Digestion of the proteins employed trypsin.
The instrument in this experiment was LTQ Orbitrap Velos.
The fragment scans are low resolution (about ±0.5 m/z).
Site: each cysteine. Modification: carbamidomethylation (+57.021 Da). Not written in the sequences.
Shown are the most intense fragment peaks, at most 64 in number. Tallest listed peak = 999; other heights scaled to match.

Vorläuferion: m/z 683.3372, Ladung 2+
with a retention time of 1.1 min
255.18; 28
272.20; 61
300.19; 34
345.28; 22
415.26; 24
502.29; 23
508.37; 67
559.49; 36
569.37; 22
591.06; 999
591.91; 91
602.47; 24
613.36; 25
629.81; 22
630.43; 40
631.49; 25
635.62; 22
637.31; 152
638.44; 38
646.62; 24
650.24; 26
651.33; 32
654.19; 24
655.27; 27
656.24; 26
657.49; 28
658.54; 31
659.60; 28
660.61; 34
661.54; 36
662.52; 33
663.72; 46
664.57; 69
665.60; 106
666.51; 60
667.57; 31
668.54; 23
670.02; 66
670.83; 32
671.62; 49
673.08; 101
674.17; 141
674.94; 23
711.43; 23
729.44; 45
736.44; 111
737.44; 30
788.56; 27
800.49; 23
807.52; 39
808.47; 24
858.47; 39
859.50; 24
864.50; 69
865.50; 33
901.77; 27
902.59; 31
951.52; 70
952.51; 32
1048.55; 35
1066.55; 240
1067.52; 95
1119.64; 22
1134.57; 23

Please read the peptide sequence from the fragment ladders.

The 2+ precursor ion, m/z 683.3372, has neutral mass 1364.660 Da.

From a start of water plus a proton (19.018), the y ions read from the C-terminal end:
y ion 345.28: +326.26 = a gap consistent with Y + Y
y ion 508.37: +163.09 = Y
y ion 637.31: +128.94 = E
y ion 736.44: +99.13 = V
y ion 807.52: +71.08 = A
y ion 864.50: +56.98 = G
y ion 951.52: +87.02 = S
y ion 1066.55: +115.03 = D
Difference between MH+ and the last y ion: 299.12 = a gap that fits L/I + W (order open)

b ions in order from the N-terminus, measured from a proton (1.007):
b2 300.19: +299.18 = a gap that fits L/I + W (order open)
b3 415.26: +115.07 = D
b4 502.29: +87.03 = S
b ion 630.43: +128.14 = a gap that fits K/Q, or A + G (order open)
b ion 729.44: +99.01 = V
b ion 858.47: +129.03 = E
b ion 1134.57: +276.10 = a gap that fits E + F, or E + M(+15.99), or L/I + Y (order open)
MH+ minus water minus the last b ion: 213.09 = a gap that fits G + R, or N + V (order open)

The complement of y 345.28 lies 113.18 from b 1134.57: L/I

These singly charged ions give only part of the sequence: <299.18>DSGAVEYL<213.09>. L is written for L/I.

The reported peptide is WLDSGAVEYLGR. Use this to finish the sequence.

299.18 Da is WL, whose residues add up to 299.163.
213.09 Da is GR, whose residues add up to 213.123.
The peptide's calculated mass is 1364.672 Da.

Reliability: very high
Fragment assignments: 345.28 [y3], 508.37 [y4], 637.31 [y5], 736.44 [y6], 807.52 [y7], 864.50 [y8], 951.52 [y9], 1066.55 [y10], 300.19 [b2], 415.26 [b3], 502.29 [b4], 630.43 [b6], 729.44 [b7], 858.47 [b8], 1134.57 [b10], 1048.55 [y10-H2O], 711.43 [b7-H2O], 272.20 [a2], 674.17 [prec-H2O 2+], 638.44 [y5 isotope], 737.44 [y6 isotope], 808.47 [y7 isotope], 859.50 [b8 isotope], 865.50 [y8 isotope], 952.51 [y9 isotope], 1067.52 [y10 isotope]